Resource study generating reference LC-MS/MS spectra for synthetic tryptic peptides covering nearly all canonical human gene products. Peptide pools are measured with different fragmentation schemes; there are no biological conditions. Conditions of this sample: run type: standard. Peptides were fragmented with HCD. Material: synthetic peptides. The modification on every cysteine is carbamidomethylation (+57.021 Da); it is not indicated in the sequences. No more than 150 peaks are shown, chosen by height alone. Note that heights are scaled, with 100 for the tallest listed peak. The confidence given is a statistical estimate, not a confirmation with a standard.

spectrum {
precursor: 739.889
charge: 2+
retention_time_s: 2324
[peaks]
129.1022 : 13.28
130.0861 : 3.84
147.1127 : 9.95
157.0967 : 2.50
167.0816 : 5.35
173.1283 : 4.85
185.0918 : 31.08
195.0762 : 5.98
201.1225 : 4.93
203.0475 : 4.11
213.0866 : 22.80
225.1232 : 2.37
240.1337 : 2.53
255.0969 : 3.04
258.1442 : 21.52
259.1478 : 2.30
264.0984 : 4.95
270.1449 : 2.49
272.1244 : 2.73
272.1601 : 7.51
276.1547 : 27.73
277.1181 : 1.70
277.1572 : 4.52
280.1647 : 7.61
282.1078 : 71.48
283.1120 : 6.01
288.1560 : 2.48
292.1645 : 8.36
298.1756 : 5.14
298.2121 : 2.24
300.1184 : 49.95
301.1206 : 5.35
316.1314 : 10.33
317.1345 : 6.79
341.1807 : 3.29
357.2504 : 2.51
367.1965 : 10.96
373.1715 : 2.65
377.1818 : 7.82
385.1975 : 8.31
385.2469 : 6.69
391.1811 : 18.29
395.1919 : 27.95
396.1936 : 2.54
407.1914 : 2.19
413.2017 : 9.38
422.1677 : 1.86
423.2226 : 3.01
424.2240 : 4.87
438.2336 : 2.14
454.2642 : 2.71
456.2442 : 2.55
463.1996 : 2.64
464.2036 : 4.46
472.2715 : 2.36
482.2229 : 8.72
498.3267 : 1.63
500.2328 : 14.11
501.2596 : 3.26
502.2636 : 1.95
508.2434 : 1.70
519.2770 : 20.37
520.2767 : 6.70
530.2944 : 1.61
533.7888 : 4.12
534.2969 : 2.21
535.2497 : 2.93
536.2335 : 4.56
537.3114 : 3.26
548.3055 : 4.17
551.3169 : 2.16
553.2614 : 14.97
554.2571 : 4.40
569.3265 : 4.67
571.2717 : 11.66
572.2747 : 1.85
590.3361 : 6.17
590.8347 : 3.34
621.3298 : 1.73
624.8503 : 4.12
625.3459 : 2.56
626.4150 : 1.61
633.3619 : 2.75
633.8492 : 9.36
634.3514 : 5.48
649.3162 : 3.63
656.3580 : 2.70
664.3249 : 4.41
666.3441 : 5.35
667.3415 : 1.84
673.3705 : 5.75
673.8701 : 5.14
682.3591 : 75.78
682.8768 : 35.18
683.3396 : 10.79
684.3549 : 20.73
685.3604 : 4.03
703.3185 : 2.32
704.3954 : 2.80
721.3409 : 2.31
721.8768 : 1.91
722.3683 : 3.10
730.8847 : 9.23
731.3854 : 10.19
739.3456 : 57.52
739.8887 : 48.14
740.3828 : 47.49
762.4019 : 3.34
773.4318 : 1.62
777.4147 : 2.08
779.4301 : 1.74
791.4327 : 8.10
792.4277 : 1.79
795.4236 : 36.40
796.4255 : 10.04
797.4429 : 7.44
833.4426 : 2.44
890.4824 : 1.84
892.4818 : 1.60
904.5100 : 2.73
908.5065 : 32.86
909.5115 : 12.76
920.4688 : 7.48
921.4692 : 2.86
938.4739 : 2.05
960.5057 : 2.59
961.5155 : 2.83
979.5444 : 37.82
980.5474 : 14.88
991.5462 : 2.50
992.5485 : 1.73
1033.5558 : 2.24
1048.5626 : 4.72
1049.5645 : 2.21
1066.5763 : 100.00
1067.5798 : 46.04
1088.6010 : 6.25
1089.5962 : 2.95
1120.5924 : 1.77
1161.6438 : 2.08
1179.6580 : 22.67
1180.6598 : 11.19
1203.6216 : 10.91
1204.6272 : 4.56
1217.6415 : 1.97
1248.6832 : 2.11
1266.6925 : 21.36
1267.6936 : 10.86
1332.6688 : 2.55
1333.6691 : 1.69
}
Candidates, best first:
* DPSLSALIYKDEK 99%
Chemical formula: C66H107N15O23
Calculated mass: 1477.7664 Da
Intensity explained: 71%
Cleavages seen: 11 of 12
Assignments:
y1-H2O: 129.1022
y1-NH3: 130.0861
y1: 147.1127
int. SL-CO: 173.1283
a2: 185.0918
b2-H2O: 195.0762
int. SL: 201.1225
b2: 213.0866
y2-H2O: 258.1442
y2-H2O isotope: 259.1478
int. SLS-H2O: 270.1449
a3: 272.1244
int. LSA: 272.1601
y2: 276.1547
y2 isotope: 277.1572
int. PSL-H2O: 280.1647
b3-H2O: 282.1078
b3-H2O isotope: 283.1120
int. SLS: 288.1560
int. YK: 292.1645
int. PSL: 298.1756
int. ALI: 298.2121
b3: 300.1184
b3 isotope: 301.1206
y3-H2O: 373.1715
int. LSAL: 385.2469
y3: 391.1811
b4-H2O: 395.1919
b4-H2O isotope: 396.1936
int. YKD: 407.1914
b4: 413.2017
int. PSLSA: 456.2442
b5-H2O: 482.2229
b5: 500.2328
y4: 519.2770
int. IYKD: 520.2767
y9++: 533.7888
int. YKDE: 536.2335
b6-H2O: 553.2614
int. PSLSAL: 569.3265
b6: 571.2717
b6 isotope: 572.2747
y10++: 590.3361
y10++ isotope: 590.8347
y11-H2O++: 624.8503
y11++: 633.8492
y11++ isotope: 634.3514
a7: 656.3580
y5-H2O: 664.3249
b7-H2O: 666.3441
b7-H2O isotope: 667.3415
y12-H2O++: 673.3705
y12-H2O++ isotope: 673.8701
b7: 684.3549
b7 isotope: 685.3604
precursor-H2O++: 730.8847
precursor-H2O++ isotope: 731.3854
precursor++: 739.8887
y6-H2O: 777.4147
b8-H2O: 779.4301
y6: 795.4236
y6 isotope: 796.4255
b8: 797.4429
y7: 908.5065
y7 isotope: 909.5115
b9: 960.5057
b9 isotope: 961.5155
y8: 979.5444
y8 isotope: 980.5474
y9-H2O: 1048.5626
y9-H2O isotope: 1049.5645
y9: 1066.5763
y9 isotope: 1067.5798
b10: 1088.6010
b10 isotope: 1089.5962
y10-H2O: 1161.6438
y10: 1179.6580
y10 isotope: 1180.6598
b11: 1203.6216
b11 isotope: 1204.6272
y11-H2O: 1248.6832
y11: 1266.6925
y11 isotope: 1267.6936
b12: 1332.6688
b12 isotope: 1333.6691